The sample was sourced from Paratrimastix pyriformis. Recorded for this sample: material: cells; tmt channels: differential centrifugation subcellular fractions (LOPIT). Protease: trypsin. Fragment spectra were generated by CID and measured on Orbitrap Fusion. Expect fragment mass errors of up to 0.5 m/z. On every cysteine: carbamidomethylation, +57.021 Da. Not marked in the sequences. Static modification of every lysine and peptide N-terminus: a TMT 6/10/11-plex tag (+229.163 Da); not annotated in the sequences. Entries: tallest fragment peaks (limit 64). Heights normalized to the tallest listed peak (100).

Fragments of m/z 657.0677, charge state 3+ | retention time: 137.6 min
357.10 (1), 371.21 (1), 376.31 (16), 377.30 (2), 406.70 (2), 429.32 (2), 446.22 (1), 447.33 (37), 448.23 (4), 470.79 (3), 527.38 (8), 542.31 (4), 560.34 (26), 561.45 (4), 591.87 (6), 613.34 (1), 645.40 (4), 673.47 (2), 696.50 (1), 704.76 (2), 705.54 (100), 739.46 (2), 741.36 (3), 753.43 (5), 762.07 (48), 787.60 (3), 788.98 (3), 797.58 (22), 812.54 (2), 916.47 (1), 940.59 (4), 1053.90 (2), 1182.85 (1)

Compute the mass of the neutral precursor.
1968.181 Da, calculated as (m/z − 1.00728) × 3.

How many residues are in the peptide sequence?
14 amino acid residues.

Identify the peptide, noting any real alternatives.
{"VANVQAQLENLIAK": "99%"}

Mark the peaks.
376.31 y1
377.30 y1 iso1
429.32 y2-H2O
447.33 y2
448.23 y2 iso1
470.79 b7(2+)
527.38 b8(2+)
560.34 y3
561.45 y3 iso1
591.87 b9(2+)
673.47 y4
705.54 b11(2+)
741.36 b5
762.07 b12(2+)
787.60 y5
797.58 b13(2+)
812.54 b6
940.59 b7